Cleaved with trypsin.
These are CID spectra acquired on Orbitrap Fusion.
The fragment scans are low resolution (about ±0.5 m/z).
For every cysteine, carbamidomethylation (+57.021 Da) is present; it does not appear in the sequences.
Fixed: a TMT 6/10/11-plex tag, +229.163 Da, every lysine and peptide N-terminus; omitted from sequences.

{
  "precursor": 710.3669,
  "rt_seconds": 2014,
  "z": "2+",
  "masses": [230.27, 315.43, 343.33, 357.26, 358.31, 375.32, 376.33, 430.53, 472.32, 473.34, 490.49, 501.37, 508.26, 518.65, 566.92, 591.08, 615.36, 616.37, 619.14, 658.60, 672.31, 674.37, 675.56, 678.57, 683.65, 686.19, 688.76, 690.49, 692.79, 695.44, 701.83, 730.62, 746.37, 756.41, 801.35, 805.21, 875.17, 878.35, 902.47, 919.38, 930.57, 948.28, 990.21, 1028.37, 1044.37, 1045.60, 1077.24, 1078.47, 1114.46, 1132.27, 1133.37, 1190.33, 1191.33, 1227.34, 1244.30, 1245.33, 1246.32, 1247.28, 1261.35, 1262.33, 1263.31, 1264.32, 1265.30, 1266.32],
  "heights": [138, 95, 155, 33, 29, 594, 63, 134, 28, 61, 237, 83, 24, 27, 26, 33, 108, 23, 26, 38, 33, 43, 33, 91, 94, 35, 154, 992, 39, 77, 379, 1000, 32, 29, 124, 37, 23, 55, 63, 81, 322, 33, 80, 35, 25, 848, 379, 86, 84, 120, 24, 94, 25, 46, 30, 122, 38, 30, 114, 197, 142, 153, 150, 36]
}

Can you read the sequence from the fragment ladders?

For the precursor at m/z 710.3669 in charge state 2+, the neutral mass is 1418.719 Da.

The y ladder begins at 19.018 (water plus a proton) and is read from the C-terminus:
y(n) 375.32: +356.30 = a gap of unknown composition
y(n) 490.49: +115.17 = D
y(n) 690.49: +200.00 = perhaps A + E, or L/I + S, or T + V (order unknown)
y(n) 919.38: +228.89 = perhaps D + N, or Q + T (order unknown)
y(n) 1077.24: +157.86 = perhaps A + S, or G + T (order unknown)
Last y -> MH+ (whole peptide): 342.49 = L/I with the terminal +229.16

From a start of one proton (1.007), the b ions read from the N-terminal end:
b1 343.33: +342.32 = L/I with the terminal +229.16
b2 430.53: +87.20 = S
b3 501.37: +70.84 = A
b4 615.36: +113.99 = N
b5 730.62: +115.26 = D
b6 801.35: +70.73 = A
b7 930.57: +129.22 = E
b8 1045.60: +115.03 = D
From the last b ion to the whole peptide (MH+ - H2O): 356.12 = a gap of unknown composition

These singly charged ions give only part of the sequence: LSANDAED{356.30}. Mass does not tell L from I, so L stands for either.

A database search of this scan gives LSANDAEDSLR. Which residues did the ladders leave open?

The gap of 356.30 is SLR, calculated 356.217.
Its calculated mass is 1418.720 Da, and the precursor gives 1418.719.

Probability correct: 99%
Assignments: 315.43 -> a1, 343.33 -> b1, 357.26 -> y3-H2O, 375.32 -> y3, 376.33 -> y3 isotope, 430.53 -> b2, 472.32 -> y4-H2O, 490.49 -> y4, 501.37 -> b3, 615.36 -> b4, 616.37 -> b4 isotope, 672.31 -> y6-H2O, 690.49 -> y6, 701.83 -> prec-H2O++, 730.62 -> b5, 801.35 -> b6, 919.38 -> y8, 930.57 -> b7, 1045.60 -> b8, 1077.24 -> y10, 1114.46 -> b9-H2O